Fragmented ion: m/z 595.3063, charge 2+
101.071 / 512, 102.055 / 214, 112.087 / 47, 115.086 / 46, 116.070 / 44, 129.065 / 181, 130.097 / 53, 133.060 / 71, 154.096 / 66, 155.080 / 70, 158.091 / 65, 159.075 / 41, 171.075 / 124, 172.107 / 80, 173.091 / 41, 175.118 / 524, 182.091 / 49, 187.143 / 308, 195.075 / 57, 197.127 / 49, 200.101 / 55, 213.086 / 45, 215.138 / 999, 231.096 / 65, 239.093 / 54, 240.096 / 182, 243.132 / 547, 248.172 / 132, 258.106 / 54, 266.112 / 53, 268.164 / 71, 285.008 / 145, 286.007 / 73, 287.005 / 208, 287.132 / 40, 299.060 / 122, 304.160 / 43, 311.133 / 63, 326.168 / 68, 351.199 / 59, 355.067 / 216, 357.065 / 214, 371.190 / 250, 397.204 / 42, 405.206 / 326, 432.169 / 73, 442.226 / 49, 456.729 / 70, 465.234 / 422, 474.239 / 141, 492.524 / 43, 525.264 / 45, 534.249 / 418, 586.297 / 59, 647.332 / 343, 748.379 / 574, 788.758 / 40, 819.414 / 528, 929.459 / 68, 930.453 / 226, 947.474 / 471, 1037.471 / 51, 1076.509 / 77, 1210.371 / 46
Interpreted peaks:
215.138  a2
748.379  y6
243.132  b2
819.414  y7
175.118  y1
101.071  imm(Q)
947.474  y8
465.234  y8-H2O++
534.249  y4
647.332  y5
405.206  y3
371.190  b3
930.453  y8-NH3
102.055  imm(E)
240.096  EQ-H2O internal
474.239  y8++
172.107  QA-CO internal
1076.509  y9
155.080  AT-H2O internal
929.459  y8-H2O
158.091  y1-NH3
231.096  ET internal
586.297  prec-H2O++
200.101  QA internal
258.106  EQ internal
442.226  b4
112.087  imm(R-NH3)
525.264  b5-H2O
213.086  ET-H2O internal
304.160  y2
173.091  AT internal
287.132  y2-NH3
Candidate peptides: {"LEQATLETER": "99%"}
Mods: none
Calculated mass: 1188.5986 Da
Intensity explained: 72%
Bonds covered: 9 of 9
Observed mass: 1188.598 Da
Stretches of unproven order: none

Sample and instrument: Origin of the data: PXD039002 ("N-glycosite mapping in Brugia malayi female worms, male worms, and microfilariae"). The sample is from Brugia malayi. Sample details: material: whole worms; time: adult female; treatment: PNGase F deglycosylation in 18O water; extract: total tryptic peptides (no enrichment). Digestion enzyme: trypsin. The mass spectrometer used was Q Exactive, with HCD as the fragmentation method.